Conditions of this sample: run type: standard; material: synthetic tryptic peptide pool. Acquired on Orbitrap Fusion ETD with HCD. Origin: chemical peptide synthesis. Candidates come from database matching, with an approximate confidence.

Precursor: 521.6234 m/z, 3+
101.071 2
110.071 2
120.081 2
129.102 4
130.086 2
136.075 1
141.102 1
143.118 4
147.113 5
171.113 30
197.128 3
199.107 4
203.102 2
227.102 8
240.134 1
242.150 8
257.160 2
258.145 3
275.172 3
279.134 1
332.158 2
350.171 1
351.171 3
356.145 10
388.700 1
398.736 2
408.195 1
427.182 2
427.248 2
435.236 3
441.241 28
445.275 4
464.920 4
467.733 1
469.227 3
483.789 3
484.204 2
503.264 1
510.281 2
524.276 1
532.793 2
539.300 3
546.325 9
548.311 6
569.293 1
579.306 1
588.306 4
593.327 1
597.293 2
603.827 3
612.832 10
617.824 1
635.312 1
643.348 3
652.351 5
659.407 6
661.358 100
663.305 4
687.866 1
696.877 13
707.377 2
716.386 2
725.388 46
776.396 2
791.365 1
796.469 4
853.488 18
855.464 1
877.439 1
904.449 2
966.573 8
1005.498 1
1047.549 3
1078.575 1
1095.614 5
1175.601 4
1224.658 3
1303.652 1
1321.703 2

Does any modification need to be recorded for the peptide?
The answer is no.

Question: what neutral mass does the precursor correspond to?
Mass (neutral) 1561.848 Da, computed as (m/z − 1.00728) × 3.

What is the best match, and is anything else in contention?
#1 GAIPEEIGHLTGLQK 90%
#2 GIAPEEIGHLTGLQK 10%

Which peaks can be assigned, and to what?
101.071 = a2 | 110.071 = imm(H) | 129.102 = y1-H2O | 130.086 = y1-NH3 | 143.118 = internal IG-CO | 147.113 = y1 | 171.113 = internal IG | 199.107 = internal PE-CO | 227.102 = internal PE | 242.150 = b3 | 257.160 = y2-H2O | 258.145 = y2-NH3 | 275.172 = y2 | 356.145 = internal PEE | 398.736 = y7(2+) | 427.248 = y8(2+) | 441.241 = y12(3+) | 445.275 = y4 | 469.227 = internal IPEE | 483.789 = y9(2+) | 539.300 = y10-H2O(2+) | 546.325 = y5 | 548.311 = y10(2+) | 569.293 = a6 | 579.306 = b12-H2O(2+) | 588.306 = b12(2+) | 597.293 = b6 | 603.827 = y11-H2O(2+) | 612.832 = y11(2+) | 652.351 = y12-H2O(2+) | 659.407 = y6 | 661.358 = y12(2+) | 663.305 = internal PEEIGH | 796.469 = y7 | 853.488 = y8 | 904.449 = b9 | 966.573 = y9 | 1095.614 = y10 | 1175.601 = b12 | 1224.658 = y11 | 1321.703 = y12